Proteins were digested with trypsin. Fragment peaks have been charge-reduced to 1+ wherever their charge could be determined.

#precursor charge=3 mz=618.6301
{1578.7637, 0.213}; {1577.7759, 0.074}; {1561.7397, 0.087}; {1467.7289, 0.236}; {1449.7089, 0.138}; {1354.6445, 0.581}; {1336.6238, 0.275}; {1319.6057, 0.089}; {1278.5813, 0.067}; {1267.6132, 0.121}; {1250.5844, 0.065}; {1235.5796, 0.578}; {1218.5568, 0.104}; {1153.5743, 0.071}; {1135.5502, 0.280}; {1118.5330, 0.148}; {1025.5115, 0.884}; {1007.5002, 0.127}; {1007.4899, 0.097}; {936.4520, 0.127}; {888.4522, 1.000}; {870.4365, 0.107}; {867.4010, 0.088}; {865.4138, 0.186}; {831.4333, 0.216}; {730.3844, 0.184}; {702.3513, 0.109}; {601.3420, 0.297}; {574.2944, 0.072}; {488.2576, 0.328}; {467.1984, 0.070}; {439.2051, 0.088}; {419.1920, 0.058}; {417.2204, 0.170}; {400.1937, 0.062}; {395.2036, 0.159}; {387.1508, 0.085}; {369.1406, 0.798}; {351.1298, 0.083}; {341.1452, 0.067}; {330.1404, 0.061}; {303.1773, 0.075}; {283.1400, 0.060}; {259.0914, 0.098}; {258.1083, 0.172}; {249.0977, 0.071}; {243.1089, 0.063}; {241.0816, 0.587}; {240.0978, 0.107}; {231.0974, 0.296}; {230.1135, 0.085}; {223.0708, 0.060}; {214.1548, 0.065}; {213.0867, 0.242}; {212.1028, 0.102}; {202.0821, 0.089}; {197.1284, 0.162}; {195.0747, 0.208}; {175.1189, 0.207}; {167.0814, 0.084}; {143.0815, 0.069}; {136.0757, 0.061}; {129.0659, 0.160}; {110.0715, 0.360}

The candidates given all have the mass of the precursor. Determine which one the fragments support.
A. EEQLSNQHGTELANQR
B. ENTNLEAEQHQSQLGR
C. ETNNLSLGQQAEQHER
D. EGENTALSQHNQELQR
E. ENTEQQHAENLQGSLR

Selected: A, EEQLSNQHGTELANQR. Matching the b and y ions to the spectrum gives 15 for A, 2 for B, 2 for C, 2 for D and 1 for E.

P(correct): 99%
Identified fragments: y8 at 888.4522 | y9 at 1025.5115 | b3-H2O at 369.1406 | b2-H2O at 241.0816 | y12 at 1354.6445 | Imm-H at 110.0715 | y4 at 488.2576 | y5 at 601.3420 | a2 at 231.0974 | y10-H2O at 1135.5502 | y12-H2O at 1336.6238 | y13 at 1467.7289 | y7 at 831.4333 | y14-NH3 at 1578.7637 | y1 at 175.1189 | y6 at 730.3844 | int(EQ) at 258.1083 | y3 at 417.2204 | y13-H2O at 1449.7089 | y9-H2O at 1007.5002 | y11 at 1267.6132 | y8-H2O at 870.4365 | int(EQ-H2O) at 240.0978 | b2 at 259.0914 | int(SN) at 202.0821 | int(EQ-CO) at 230.1135 | b3 at 387.1508 | y2 at 303.1773 | y14-H2O at 1577.7759 | y10 at 1153.5743 | int(SNQH) at 467.1984 | y11-NH3 at 1250.5844 | int(NQ) at 243.1089 | y3-NH3 at 400.1937 | int(SNQ) at 330.1404